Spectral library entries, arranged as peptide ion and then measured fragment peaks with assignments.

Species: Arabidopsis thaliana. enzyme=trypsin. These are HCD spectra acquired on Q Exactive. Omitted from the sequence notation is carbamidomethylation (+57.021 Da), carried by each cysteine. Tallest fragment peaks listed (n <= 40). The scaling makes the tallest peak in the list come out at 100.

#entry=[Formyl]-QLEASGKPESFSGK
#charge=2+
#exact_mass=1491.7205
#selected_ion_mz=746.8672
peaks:
129.102   32 [y(1)-18], 147.112   14 [y(1)], 175.119   14, 186.124   13 [y(2)-18], 204.133   20 [y(2)], 225.123   10 [LE-18 internal]
242.150   26 [a(2)], 243.132   14 [LE internal], 270.144   83 [b(2)], 273.155   9 [y(3)-18], 290.147   11, 291.166   26 [y(3)]
299.170   8, 381.176   8 [b(3)-18], 399.186   77 [b(3)], 438.232   7 [y(4)], 470.225   31 [b(4)], 512.258   9 [y(10)^2]
525.264   18 [y(5)], 539.246   7 [b(5)-18], 547.776   25 [y(11)^2], 603.295   12 [y(12)-18^2], 612.297   19 [y(12)^2], 642.325   11
668.840   10 [y(13)^2], 703.385   9, 717.330   15, 725.839   9, 729.361   9, 733.356   17 [y(7)-18]
737.863   33 [precursor-18^2], 738.349   52 [precursor-17^2], 751.360   100 [y(7)], 879.451   9 [y(8)], 936.474   41 [y(9)], 1005.493   7 [y(10)-18]
1023.508   65 [y(10)], 1094.543   57 [y(11)], 1205.575   9 [y(12)-18], 1223.589   25 [y(12)]
Match probability: 90%

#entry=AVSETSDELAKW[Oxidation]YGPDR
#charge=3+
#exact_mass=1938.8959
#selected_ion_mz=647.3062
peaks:
129.102   9, 143.118   100 [a(2)], 171.112   35 [b(2)], 175.119   15 [y(1)], 189.087   13 [TS internal], 200.140   3 [AK internal]
210.601   6, 217.081   15 [SE internal], 240.135   4 [b(3)-18], 258.146   4 [b(3)], 318.129   5 [SET internal], 332.108   3 [SDE internal]
387.201   3 [y(3)], 396.176   6 [y(6)-18^2], 433.156   4 [ETSD internal], 444.219   19 [y(4)], 502.172   3, 607.282   16 [y(5)]
625.811   3 [y(10)^2], 631.219   3, 683.322   3 [y(11)^2], 683.825   4 [y(11)^2 M+1], 726.844   11 [y(12)^2], 744.301   3
768.352   4 [b(14)-18^2], 777.362   27 [b(14)^2], 791.347   18 [y(6)-18], 809.360   21 [y(6)], 815.334   4, 832.881   4 [y(14)-18^2]
833.367   6 [y(14)-17^2], 841.887   5 [y(14)^2], 876.396   8 [y(15)-18^2], 885.400   49 [y(15)^2], 937.451   15 [y(7)], 1008.487   18 [y(8)]
1121.568   8 [y(9)], 1250.611   3 [y(10)], 1365.638   5 [y(11)], 1452.660   4 [y(12)]
Match probability: 90%